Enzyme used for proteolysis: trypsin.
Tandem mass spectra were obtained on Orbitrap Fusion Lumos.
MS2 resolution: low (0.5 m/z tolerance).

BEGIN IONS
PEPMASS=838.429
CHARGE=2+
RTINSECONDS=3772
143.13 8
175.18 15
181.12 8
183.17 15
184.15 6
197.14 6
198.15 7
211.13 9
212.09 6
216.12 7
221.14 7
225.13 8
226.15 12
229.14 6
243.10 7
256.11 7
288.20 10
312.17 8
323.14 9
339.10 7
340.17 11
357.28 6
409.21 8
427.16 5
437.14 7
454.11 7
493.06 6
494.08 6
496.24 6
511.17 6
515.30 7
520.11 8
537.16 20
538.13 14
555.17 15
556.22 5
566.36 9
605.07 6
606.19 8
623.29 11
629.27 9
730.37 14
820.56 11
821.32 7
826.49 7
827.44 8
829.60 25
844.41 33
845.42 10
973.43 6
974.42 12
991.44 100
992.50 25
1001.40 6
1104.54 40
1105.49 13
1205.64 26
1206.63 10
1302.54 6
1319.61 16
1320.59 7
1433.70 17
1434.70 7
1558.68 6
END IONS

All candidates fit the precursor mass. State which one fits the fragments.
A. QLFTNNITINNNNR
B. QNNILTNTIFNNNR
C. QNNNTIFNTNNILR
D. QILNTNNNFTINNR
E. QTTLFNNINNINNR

C; QNNNTIFNTNNILR.

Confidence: very strong
Fragment matches: 175.18 (y1+) | 225.13 (b2-H2O+) | 226.15 (b2-NH3+) | 243.10 (b2+) | 288.20 (y2+) | 339.10 (b3-H2O+) | 340.17 (b3-NH3+) | 454.11 (b4-NH3+) | 496.24 (y8++) | 515.30 (y4+) | 555.17 (b5-NH3+) | 556.22 (b5-NH3+ iso1) | 629.27 (y5+) | 730.37 (y6+) | 826.49 (y7-H2O+) | 827.44 (y7-NH3+) | 829.60 (prec-H2O++) | 844.41 (y7+) | 845.42 (y7+ iso1) | 973.43 (y8-H2O+) | 974.42 (y8-NH3+) | 991.44 (y8+) | 992.50 (y8+ iso1) | 1104.54 (y9+) | 1105.49 (y9+ iso1) | 1205.64 (y10+) | 1206.63 (y10+ iso1) | 1302.54 (y11-NH3+) | 1319.61 (y11+) | 1320.59 (y11+ iso1) | 1433.70 (y12+) | 1434.70 (y12+ iso1)